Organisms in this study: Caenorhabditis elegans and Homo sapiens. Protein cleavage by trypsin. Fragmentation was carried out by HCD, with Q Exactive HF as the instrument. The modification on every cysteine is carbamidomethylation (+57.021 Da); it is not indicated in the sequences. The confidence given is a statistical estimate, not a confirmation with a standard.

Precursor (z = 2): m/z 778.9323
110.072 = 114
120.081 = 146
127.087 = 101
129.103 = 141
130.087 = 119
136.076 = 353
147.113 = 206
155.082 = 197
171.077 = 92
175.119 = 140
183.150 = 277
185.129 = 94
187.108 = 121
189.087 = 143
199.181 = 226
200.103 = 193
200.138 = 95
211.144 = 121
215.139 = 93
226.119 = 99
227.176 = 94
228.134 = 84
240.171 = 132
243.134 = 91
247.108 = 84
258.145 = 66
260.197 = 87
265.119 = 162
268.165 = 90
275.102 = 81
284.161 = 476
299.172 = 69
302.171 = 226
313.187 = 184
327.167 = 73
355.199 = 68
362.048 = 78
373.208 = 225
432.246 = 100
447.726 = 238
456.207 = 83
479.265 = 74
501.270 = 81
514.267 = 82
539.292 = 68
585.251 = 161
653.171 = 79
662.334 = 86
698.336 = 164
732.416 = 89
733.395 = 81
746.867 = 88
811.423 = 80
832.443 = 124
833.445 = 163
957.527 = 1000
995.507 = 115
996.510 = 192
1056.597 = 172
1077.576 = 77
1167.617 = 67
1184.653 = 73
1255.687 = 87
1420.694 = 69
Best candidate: STLAQVPQTEELLK
Probability correct: 0.99
Error: +2.8 ppm; Bonds covered: 8 of 13; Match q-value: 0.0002; Source protein: Yeast SEC homolog (sec-24.2, Q23368); Position in protein: 290-303; Taxon: Caenorhabditis elegans; Residues whose order the peaks leave open: S1-T2, P7-Q8, T9-L12
Annotation: 129.103 y1-H2O; 130.087 y1-NH3; 147.113 y1; 171.077 b2-H2O; 189.087 b2; 260.197 y2; 284.161 b3-H2O; 299.172 int AQV; 302.171 b3; 313.187 int LAQ; 327.167 int PQT; 355.199 b4-H2O; 373.208 b4; 456.207 int PQTE; 479.265 y8++; 501.270 b5; 585.251 int PQTEE; 698.336 int PQTEEL; 732.416 y6; 957.527 y8; 1056.597 y9; 1167.617 y10-NH3; 1184.653 y10; 1255.687 y11
Looks chimeric with: EYGPIYGITEGVEK (2+), giving 432.246 y4; 662.334 y6; 832.443 y8; 995.507 y9